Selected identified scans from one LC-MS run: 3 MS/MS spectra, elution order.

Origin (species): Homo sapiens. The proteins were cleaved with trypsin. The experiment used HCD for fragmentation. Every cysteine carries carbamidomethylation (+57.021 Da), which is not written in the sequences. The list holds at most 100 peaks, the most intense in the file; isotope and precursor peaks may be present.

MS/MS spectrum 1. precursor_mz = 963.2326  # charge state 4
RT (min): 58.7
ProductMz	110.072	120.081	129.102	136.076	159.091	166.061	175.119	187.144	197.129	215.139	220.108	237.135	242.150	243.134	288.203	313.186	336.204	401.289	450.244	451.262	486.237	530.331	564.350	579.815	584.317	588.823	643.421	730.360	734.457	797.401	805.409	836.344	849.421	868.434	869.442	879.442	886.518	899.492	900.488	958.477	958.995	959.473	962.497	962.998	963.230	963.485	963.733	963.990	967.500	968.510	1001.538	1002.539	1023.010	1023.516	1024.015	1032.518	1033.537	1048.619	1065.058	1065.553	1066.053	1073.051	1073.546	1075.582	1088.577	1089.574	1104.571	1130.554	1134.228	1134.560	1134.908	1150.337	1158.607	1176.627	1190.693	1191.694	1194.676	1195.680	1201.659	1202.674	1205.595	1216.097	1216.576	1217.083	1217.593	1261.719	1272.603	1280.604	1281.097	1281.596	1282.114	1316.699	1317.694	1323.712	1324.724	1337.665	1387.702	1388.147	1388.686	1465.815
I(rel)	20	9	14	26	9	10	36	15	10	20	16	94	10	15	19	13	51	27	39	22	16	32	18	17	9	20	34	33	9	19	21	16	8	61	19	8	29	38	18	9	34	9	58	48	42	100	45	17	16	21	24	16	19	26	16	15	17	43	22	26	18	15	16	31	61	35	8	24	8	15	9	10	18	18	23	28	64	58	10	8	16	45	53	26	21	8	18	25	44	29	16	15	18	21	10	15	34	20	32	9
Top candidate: VHVNPSQSLLTLEGDDVETFNHALQHVAYMNTLR picked at isotope +1
Certainty: probable
Mods: none
Theoretical neutral mass: 3847.8952 Da
Protein: Calsyntenin-3 (CLSTN3, Q9BQT9)
Annotation: 175.119: y1; 288.203: y2; 797.401: y6; 868.434: y7; 967.500: y8; 1104.571: y9; 958.477: y16(2+); 1023.010: y17(2+); 1216.097: y21(2+); 1280.604: y22(2+); 237.135: b2; 336.204: b3; 450.244: b4; 849.421: b8; 1075.582: b10; 1176.627: b11; 588.823: b11(2+); 1158.607: b11-H2O; 579.815: b11-H2O(2+); 313.186: internal ALQ; 110.072: imm(H); 120.081: imm(F); 136.076: imm(Y); 869.442: y7 13C; 968.510: y8 13C; 1023.516: y17(2+) 13C; 1024.015: y17(2+) 13C2; 1281.097: y22(2+) 13C; 1281.596: y22(2+) 13C2

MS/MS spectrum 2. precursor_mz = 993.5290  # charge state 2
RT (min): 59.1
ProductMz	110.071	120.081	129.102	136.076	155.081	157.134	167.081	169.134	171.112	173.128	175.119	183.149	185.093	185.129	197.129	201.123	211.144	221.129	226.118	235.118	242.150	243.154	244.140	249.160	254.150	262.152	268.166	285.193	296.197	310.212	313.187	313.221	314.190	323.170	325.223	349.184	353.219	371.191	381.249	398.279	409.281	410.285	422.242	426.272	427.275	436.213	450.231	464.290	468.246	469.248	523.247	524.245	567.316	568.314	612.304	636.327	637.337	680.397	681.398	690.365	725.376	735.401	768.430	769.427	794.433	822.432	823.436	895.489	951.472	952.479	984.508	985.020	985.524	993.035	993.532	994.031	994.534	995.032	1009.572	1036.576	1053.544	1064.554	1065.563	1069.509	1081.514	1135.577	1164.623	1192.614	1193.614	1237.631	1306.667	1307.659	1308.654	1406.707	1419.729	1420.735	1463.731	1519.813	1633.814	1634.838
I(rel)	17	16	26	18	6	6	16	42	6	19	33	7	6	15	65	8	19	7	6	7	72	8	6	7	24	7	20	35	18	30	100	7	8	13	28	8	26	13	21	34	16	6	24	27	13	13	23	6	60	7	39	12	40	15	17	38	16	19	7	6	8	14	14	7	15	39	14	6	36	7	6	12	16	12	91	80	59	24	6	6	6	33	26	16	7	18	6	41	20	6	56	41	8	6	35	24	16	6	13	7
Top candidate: PVGVDVINGALESVLSSSSR
Certainty: confident
Mods: none
Theoretical neutral mass: 1985.0429 Da
Precursor error: +0.3 ppm
Protein: Amyloid beta precursor protein binding family B member 1 (APBB1, O00213)
Annotation: 175.119: y1; 262.152: y2; 349.184: y3; 436.213: y4; 523.247: y5; 636.327: y6; 735.401: y7; 822.432: y8; 951.472: y9; 1064.554: y10; 1135.577: y11; 1192.614: y12; 1306.667: y13; 1419.729: y14; 1633.814: y16; 197.129: b2; 254.150: b3; 353.219: b4; 468.246: b5; 567.316: b6; 680.397: b7; 794.433: b8; 1164.623: b12; 244.140: y2-H2O; 450.231: b5-H2O; 169.134: a2; 325.223: a4; 984.508: precursor-H2O(2+); 985.020: precursor-NH3(2+); 993.532: precursor(2+); 157.134: internal AL-CO; 173.128: internal LS-CO; 185.129: internal AL; 201.123: internal LS; 242.150: internal GAL; 371.191: internal VGVD; 243.154: internal GAL 13C; 469.248: b5 13C; 524.245: y5 13C; 681.398: b7 13C; 823.436: y8 13C; 952.479: y9 13C; 985.524: precursor-NH3(2+) 13C; 994.031: precursor(2+) 13C; 994.534: precursor(2+) 13C2; 995.032: precursor(2+) 13C3; 1065.563: y10 13C; 1193.614: y12 13C; 1420.735: y14 13C

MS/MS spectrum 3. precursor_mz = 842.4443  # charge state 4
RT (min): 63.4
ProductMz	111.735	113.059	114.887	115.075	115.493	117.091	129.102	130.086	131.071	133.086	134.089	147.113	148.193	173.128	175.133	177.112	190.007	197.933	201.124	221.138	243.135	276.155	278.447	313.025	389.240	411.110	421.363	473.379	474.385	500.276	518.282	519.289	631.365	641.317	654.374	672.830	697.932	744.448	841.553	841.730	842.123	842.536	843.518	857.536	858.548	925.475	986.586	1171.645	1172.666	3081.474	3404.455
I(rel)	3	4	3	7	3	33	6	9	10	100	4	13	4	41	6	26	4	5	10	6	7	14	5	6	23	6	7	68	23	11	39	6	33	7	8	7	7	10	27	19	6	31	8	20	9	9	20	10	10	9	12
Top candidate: TVSLEEPVSKPDMGLVALEAEGQELLLELEK
Certainty: probable
Mods: none
Theoretical neutral mass: 3365.7528 Da
Precursor error: -1.4 ppm
Protein: Disintegrin and metalloproteinase domain-containing protein 33 (ADAM33, Q9BZ11)
Annotation: 147.113: y1; 276.155: y2; 389.240: y3; 518.282: y4; 631.365: y5; 744.448: y6; 857.536: y7; 986.586: y8; 1171.645: y10; 201.124: b2; 129.102: y1-H2O; 130.086: y1-NH3; 500.276: y4-H2O; 641.317: b6-H2O; 925.475: b18-NH3(2+); 173.128: a2; 243.135: internal LE; 519.289: y4 13C